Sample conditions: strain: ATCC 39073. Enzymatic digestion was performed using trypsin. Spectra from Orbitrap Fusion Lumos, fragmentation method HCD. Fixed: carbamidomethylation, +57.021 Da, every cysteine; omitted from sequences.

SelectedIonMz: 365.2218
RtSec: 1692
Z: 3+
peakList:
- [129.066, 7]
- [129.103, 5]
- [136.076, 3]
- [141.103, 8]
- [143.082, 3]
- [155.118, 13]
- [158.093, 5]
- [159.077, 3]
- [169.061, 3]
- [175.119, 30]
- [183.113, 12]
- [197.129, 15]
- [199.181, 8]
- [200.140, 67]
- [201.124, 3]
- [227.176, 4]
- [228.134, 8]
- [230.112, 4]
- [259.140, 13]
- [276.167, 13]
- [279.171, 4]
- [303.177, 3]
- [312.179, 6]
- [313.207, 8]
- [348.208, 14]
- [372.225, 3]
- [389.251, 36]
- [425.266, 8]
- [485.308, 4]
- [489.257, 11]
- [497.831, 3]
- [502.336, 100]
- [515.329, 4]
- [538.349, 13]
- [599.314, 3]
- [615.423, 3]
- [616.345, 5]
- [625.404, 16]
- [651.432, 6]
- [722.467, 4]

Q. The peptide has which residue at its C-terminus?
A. Arginine, written R.

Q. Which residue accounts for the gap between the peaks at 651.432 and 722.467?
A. Measured gap 71.035 versus residue mass 71.037: a match to alanine (A).

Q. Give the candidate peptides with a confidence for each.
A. AATGAAILIHR - very strong

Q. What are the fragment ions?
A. b2 = 143.082; y1-NH3 = 158.093; y1 = 175.119; y2 = 312.179; y3 = 425.266; y4 = 538.349; y5 = 651.432; y6 = 722.467

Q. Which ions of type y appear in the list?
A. y1, y2, y3, y4, y5 and y6.

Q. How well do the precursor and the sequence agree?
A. The theoretical m/z is 365.2207, which gives an error of +2.9 ppm.